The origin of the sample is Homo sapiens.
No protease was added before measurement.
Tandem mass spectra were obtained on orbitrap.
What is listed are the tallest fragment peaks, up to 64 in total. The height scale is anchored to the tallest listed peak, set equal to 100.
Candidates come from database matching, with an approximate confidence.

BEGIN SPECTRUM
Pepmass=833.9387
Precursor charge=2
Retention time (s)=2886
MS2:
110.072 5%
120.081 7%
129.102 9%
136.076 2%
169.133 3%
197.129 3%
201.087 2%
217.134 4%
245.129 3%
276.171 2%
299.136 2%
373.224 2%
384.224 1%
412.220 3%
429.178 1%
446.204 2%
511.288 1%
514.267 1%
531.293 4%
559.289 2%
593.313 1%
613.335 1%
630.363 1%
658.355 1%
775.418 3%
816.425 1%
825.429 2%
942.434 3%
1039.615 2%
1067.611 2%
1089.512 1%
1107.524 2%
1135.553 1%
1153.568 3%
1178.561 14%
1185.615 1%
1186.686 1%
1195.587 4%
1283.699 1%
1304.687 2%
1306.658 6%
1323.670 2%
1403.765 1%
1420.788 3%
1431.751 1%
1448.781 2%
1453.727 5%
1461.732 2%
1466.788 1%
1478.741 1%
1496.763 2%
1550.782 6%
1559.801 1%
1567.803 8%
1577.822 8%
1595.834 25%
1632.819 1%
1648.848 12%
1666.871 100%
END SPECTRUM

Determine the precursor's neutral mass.
By the relation M = (m/z − 1.00728) × 2, M is 1665.863 Da.

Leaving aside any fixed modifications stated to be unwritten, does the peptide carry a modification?
None.

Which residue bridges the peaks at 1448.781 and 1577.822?
A residue mass of 129.043, that of glutamate (E), matches the observed gap of 129.041.

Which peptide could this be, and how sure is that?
{"VPFKPRGREFSFEA": "99%"}

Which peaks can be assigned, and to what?
y_8 942.434
y_10 1195.587
y_11 1323.670
y_13 1567.803
b_2 197.129
b_9 1067.611
b_12 1448.781
b_13 1577.822
y_2-H2O 201.087
y_10-NH3 1178.561
y_11-NH3 1306.658
y_12-NH3 1453.727
y_13-NH3 1550.782
b_11-H2O 1283.699
b_12-NH3 1431.751
b_13-H2O 1559.801
a_2 169.133
a_9 1039.615
a_12 1420.788
p-NH3²⁺ 825.429
p 1666.871
int. PFK 373.224
F immonium 120.081

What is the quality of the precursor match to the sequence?
The calculated m/z is 833.9386, so the error is +0.1 ppm.

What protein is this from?
General transcription factor II-I (GTF2I, P78347), residues 712 to 725.

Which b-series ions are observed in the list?
b2, b9, b12 and b13.